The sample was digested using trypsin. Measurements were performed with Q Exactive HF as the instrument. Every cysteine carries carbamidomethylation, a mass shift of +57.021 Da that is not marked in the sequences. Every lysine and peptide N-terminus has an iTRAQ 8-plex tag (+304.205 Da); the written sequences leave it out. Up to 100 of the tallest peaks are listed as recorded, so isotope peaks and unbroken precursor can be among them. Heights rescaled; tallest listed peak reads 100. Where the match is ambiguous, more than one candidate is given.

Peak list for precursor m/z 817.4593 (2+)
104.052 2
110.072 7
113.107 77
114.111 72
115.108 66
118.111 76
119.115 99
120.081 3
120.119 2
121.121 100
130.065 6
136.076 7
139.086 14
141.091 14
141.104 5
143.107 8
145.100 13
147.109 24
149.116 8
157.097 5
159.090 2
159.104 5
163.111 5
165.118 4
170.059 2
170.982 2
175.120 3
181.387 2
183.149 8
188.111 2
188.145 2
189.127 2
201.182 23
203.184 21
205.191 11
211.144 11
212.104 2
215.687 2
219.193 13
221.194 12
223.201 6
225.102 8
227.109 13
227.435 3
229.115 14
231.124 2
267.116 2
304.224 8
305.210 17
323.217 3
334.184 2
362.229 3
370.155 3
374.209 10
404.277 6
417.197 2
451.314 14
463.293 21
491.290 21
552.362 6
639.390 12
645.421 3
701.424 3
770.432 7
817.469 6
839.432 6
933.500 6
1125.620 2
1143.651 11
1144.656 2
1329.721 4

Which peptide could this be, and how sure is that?
* WPLYMSTK 99%

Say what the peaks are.
121.12 (reporter), 119.12 (reporter), 113.11 (reporter), 118.11 (reporter), 114.11 (reporter), 115.11 (reporter), 463.29 (a1+), 491.29 (b1+), 305.21 (whole tag), 451.31 (y1+), 639.39 (y3+), 1143.65 (y7+), 770.43 (y4+), 136.08 (immonium Y), 933.50 (y5+), 552.36 (y2+), 701.42 (b3+), 1144.66 (y7+ 13C), 159.09 (immonium W), 120.12 (reporter), 104.05 (immonium M), 1125.62 (y7-H2O+)

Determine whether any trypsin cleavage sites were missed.
The peptide contains none.

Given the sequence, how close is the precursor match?
The calculated m/z comes out at 817.4652, for an error of -7.3 ppm.